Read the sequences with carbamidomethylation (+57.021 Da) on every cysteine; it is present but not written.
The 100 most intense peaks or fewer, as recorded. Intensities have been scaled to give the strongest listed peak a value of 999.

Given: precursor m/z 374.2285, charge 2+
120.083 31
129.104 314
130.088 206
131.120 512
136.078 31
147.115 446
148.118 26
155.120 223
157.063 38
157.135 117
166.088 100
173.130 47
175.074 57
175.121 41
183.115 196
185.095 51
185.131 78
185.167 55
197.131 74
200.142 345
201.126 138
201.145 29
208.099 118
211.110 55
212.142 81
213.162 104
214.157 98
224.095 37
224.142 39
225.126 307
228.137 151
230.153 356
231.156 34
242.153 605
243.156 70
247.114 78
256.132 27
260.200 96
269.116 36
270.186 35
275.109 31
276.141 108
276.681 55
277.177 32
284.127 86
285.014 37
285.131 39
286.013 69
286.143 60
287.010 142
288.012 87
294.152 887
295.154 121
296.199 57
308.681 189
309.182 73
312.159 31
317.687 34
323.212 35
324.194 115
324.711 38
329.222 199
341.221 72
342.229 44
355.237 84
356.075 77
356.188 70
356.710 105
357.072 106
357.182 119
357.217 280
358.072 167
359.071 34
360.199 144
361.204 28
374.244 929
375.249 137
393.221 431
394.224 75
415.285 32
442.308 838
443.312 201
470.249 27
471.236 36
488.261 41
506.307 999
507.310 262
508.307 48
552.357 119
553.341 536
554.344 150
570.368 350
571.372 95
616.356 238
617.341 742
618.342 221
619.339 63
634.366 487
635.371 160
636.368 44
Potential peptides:
- IQLVM[Oxidation]K	70%
- LQLVM[Oxidation]K	30%
Mass alone cannot separate the I and L versions.
Neutral mass: 746.442 Da
Peak assignments (best match): 506.31 y4; 294.15 y2; 442.31 y4-CH4SO; 617.34 y5-NH3; 242.15 b2; 634.37 y5; 147.12 y1; 393.22 y3; 230.15 y2-CH4SO; 570.37 y5-CH4SO; 129.10 y1-H2O; 225.13 b2-NH3; 507.31 y4 13C; 618.34 y5-NH3 13C; 130.09 y1-NH3; 443.31 y4-CH4SO 13C; 329.22 y3-CH4SO; 635.37 y5 13C; 360.20 internal LVM[Oxidation]; 295.15 y2 13C; 276.14 y2-H2O; 214.16 a2; 571.37 y5-CH4SO 13C; 355.24 b3; 394.22 y3 13C; 341.22 internal QLV; 243.16 b2 13C; 342.23 precursor-CH4SO++; 636.37 y5 13C2; 488.26 internal QLVM[Oxidation]; 224.14 b2-H2O; 231.16 y2-CH4SO 13C; 317.69 y5++; 361.20 internal LVM[Oxidation] 13C; 148.12 y1 13C

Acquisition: The specimen is from Homo sapiens. Peptides were generated by digestion with trypsin. Fragmentation type: HCD.